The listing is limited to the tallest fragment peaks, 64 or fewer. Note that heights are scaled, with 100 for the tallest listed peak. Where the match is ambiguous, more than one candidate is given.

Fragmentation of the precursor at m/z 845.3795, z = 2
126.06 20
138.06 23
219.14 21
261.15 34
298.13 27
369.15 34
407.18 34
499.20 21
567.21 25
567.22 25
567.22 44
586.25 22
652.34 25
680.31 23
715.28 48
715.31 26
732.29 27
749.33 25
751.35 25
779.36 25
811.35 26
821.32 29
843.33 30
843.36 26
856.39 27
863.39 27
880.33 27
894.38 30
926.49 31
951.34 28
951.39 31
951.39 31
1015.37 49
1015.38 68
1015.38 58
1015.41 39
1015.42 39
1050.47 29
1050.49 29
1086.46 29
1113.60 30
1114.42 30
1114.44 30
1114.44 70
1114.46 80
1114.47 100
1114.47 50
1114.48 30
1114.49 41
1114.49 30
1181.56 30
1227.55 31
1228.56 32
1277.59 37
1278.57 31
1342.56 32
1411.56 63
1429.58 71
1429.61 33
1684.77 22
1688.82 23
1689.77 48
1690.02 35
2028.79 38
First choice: GMM(+15.99)IHEQGDVIDSIE
Assignment confidence: 90%
Other possibilities: GM(+15.99)MIHEQGDVIDSIE (prob. 5%)
Formula: C69H112N18O27S2; Mass error: +3.5 ppm; Share of listed intensity explained: 23%; Taxon: Homo sapiens; Precursor neutral mass: 1688.744 Da
Matched peaks (top candidate): y2 at 261.15, y13 2+ at 751.35, b5 at 586.25, b6 at 715.28, b7 at 843.36, b9 at 1015.41, b10 at 1114.47, b11 at 1227.55, b12 at 1342.56, b13 at 1429.61, b13 2+ at 715.31, b9-H2O 2+ at 499.20, b10-CH4SO at 1050.47, b12-CH4SO at 1278.57, b11 isotope at 1228.56

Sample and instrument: The specimen is from Homo sapiens. Conditions of this sample: run type: fraction series; strain: IHW09084; material: HLA-homozygous B lymphoblastoid cells; medium: RPMI with 15% fetal bovine serum and sodium pyruvate; extract: HLA-DQ-bound peptides (SPVL3 antibody affinity eluate); fraction: RP-HPLC fraction 21. Protease treatment was omitted before the peptides were measured. MS/MS acquired on TripleTOF 5600.